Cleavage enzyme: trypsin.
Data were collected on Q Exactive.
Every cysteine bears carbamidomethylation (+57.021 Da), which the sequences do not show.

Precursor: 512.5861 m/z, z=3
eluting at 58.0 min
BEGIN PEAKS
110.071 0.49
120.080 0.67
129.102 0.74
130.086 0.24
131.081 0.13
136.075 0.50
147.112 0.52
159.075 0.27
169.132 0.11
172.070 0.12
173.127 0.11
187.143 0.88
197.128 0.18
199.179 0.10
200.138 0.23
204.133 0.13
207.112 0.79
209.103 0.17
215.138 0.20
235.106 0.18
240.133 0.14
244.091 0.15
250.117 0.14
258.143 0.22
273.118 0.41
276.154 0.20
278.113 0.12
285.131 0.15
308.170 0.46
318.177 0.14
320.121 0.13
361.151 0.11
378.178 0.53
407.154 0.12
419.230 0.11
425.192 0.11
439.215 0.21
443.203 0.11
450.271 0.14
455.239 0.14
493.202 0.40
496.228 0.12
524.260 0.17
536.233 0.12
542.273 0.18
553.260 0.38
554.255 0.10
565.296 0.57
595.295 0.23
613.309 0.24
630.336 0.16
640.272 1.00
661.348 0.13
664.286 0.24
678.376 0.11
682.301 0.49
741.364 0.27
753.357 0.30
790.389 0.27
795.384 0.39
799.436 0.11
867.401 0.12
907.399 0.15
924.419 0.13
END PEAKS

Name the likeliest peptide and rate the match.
{"VAHFSAQLENYEK": "99%"}

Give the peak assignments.
110.071 is imm. H, 120.080 is imm. F, 129.102 is y1-H2O, 130.086 is y1-NH3, 136.075 is imm. Y, 147.112 is y1, 258.143 is y2-H2O, 276.154 is y2, 308.170 is b3, 407.154 is internal-ENY, 439.215 is y3, 443.203 is internal-AHFS, 455.239 is b4, 524.260 is b5-H2O, 536.233 is y4-NH3, 542.273 is b5, 553.260 is y4, 595.295 is b6-H2O, 613.309 is b6, 664.286 is y5-H2O, 682.301 is y5, 741.364 is b7, 795.384 is y6

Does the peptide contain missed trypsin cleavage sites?
Missed cleavages: none.

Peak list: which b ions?
b3, b4, b5, b6 and b7.